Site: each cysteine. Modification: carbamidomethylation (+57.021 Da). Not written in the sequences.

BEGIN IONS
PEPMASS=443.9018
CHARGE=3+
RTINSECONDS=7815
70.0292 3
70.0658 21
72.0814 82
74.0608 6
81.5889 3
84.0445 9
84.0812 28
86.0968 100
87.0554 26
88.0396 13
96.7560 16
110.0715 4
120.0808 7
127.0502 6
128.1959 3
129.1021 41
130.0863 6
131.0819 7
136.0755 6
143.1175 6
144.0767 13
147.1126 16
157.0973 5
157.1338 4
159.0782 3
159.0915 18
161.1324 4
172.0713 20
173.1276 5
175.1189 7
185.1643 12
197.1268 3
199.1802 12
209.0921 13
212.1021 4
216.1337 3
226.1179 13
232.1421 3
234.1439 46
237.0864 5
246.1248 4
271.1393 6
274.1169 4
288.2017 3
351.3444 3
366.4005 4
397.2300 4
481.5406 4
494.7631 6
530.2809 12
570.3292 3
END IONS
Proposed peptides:
#1 NGVASWLRPDSK - 90%
PTMs: none
Chemical formula: C58H92N18O18
Calculated monoisotopic mass: 1328.6837 Da
Explained intensity: 73%
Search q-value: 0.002
Source protein: S-adenosylmethionine synthase (TRIADDRAFT_64181, B3S5D6)
Neutral mass: 1328.684 Da
Residues the ladder does not order: N1-G2, S5-D10
Interpreted peaks: 70.0658: immonium P, 72.0814: immonium V, 74.0608: y1++, 84.0812: immonium K-NH3, 86.0968: immonium L/I, 87.0554: a1, 88.0396: immonium D, 129.1021: y1-H2O, 130.0863: y1-NH3, 144.0767: a2, 147.1126: y1, 157.0973: internal-GV, 159.0915: immonium W, 172.0713: b2, 216.1337: y2-H2O, 234.1439: y2, 246.1248: internal-SW-CO, 271.1393: b3, 274.1169: internal-SW, 494.7631: y8++, 530.2809: y9++

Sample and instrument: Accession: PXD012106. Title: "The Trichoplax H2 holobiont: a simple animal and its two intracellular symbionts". Sample origin: Trichoplax sp. H2. The sample: material: whole animals. Enzymatic digestion was performed using trypsin. Which instrument and fragmentation? Q Exactive and HCD.